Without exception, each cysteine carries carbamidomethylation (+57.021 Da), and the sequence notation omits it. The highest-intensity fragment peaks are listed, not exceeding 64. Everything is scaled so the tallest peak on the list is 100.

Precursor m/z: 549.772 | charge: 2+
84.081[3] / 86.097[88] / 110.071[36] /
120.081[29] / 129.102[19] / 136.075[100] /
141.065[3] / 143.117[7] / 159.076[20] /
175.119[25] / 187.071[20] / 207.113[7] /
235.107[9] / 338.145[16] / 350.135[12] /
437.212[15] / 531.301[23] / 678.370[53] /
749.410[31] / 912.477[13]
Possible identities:
1) GEYAFGWLR (confident)
Chemical formula: C53H71N13O13 | Theoretical neutral mass: 1097.5294 Da | Intensity explained: 81% | Backbone bonds with an ion: 5 of 8 | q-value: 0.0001 | Protein match: Peptide chain release factor 2 (prfB, A0A140FW22) | Position in protein: 184-192 | Organism: Pseudomonas putida | Precursor neutral mass: 1097.529 Da | Residues whose order the peaks leave open: G1-E2, G6-L8
Assigned peaks:
175.119 y1
531.301 y4
678.370 y5
749.410 y6
912.477 y7
187.071 b2
350.135 b3
159.076 a2
207.113 YA-CO internal
235.107 YA internal
86.097 immonium L/I
120.081 immonium F
136.075 immonium Y

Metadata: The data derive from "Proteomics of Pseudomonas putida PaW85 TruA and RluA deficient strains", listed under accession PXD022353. The analysed material came from Pseudomonas putida KT2440. Digested with trypsin. The experiment used LTQ Orbitrap XL as its mass spectrometer.